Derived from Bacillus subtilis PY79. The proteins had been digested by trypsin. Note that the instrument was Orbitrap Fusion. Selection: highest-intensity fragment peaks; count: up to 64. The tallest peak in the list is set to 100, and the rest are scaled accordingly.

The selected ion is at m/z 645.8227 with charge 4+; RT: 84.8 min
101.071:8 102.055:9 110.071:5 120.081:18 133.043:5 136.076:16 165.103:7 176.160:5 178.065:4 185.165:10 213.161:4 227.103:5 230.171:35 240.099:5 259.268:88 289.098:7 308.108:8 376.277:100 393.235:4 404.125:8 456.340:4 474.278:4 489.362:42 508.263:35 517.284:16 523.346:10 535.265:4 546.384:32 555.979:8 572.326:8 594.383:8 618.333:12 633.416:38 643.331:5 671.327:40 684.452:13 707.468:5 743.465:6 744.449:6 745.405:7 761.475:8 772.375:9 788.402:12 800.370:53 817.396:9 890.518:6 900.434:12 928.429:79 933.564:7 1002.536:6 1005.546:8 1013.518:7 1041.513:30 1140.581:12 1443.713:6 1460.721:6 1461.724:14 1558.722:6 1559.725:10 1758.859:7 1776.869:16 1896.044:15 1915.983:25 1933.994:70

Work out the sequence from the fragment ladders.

Neutral precursor mass: 2579.262 Da, from m/z 645.8227 at charge 4+.

Reading from the C-terminal end, the y series starts at water plus a proton (19.018):
y1 376.277: +357.259 = K(+229.16)
y2 489.362: +113.085 = L/I
y3 546.384: +57.022 = G
y4 633.416: +87.032 = S
y5 761.475: +128.059 = Q
y6 890.518: +129.043 = E
y7 1005.546: +115.028 = D
What is left from the last y ion to MH+: 1574.72 = a stretch of undetermined residues

We read the b series from the N-terminus, starting from a proton (1.007):
b1 393.235: +392.228 = Y with the terminal +229.16
b2 508.263: +115.028 = D
b3 671.327: +163.064 = Y
b4 800.370: +129.043 = E
b5 928.429: +128.059 = Q
b6 1041.513: +113.084 = L/I
b7 1140.581: +99.068 = V

The complement of y 1005.546 lies 435.15 from b 1140.581: a stretch of undetermined residues

Reading, N- to C-terminus: [+229.1629]-YDYEQLV[435.15]DEQSGLK[+229.1629] (unresolved stretches are given as masses). L is written for L/I.

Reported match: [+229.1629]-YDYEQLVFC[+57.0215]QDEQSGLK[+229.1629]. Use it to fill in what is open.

- FC[+57.0215]Q: calculated 435.158, observed 435.15
Its calculated mass is 2579.262 Da, and the precursor gives 2579.262.

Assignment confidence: 99%
Matched peaks:
y(1) +K[+229.1629] 376.277
y(2) +L 489.362
y(3) +G 546.384
y(4) +S 633.416
y(5) +Q 761.475
y(6) +E 890.518
y(7) +D 1005.546
b(1) +[+229.1629]-Y 393.235
b(2) +D 508.263
b(3) +Y 671.327
b(4) +E 800.370
b(5) +Q 928.429
b(6) +L 1041.513
b(7) +V 1140.581
y(5)-H2O 743.465
y(5)-NH3 744.449
b(10)-NH3 1558.722
a(3) 643.331
a(4) 772.375
a(5) 900.434
a(6) 1013.518
internal LV-CO 185.165
internal LV 213.161
internal C[+57.0215]Q 289.098
internal FC[+57.0215] 308.108
internal C[+57.0215]QD 404.125
immonium Q 101.071
immonium E 102.055
immonium F 120.081
immonium C(cam) 133.043
immonium Y 136.076
whole tag 230.171
b(10)-NH3 isotope 1559.725